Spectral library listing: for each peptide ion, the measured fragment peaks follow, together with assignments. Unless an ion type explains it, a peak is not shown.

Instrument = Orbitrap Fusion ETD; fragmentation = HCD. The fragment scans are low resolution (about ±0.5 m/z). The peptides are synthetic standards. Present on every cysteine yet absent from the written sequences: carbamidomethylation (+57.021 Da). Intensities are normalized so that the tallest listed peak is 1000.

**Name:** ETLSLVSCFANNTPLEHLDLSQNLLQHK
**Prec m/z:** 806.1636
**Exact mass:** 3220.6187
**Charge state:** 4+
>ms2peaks
120.2=214 <imm. F>
203.2=72 <a2>
213.1=217 <b2-H2O>
231.2=94 <b2>
284.2=149 <y2>
326.2=172 <b3-H2O>
344.4=61 <b3>
395.3=415 <y3-NH3>
396.3=76 <y3-NH3 13C>
412.4=73 <y3>
431.3=68 <b4>
508.3=233 <y4-NH3>
509.3=69 <y4-NH3 13C>
525.4=79 <y4>
526.4=165 <b5-H2O>
595.7=65 <y15+++>
625.4=99 <b6-H2O>
860.5=83 <y22+++>
893.4=1000 <y15++>
931.4=65 <y24+++>
943.8=297 <y16++>
960.5=61 <y25+++>
967.6=87 <y8>
1000.9=234 <y17++>
1057.8=329 <y18++>
1093.5=318 <y19++>
1166.8=131 <y20++>
Match probability: 99%

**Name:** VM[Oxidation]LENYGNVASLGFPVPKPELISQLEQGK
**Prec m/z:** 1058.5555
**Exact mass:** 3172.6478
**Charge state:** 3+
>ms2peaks
120.2=488 <imm. F>
136.1=333 <imm. Y>
147.2=451 <y1>
247.2=1000 <b2>
360.2=545 <b3>
905.7=466 <y16++>
933.9=432 <y17++>
990.8=366 <y18++>
1204.9=471 <y23++>
1241.9=517 <y11>
Match probability: 99%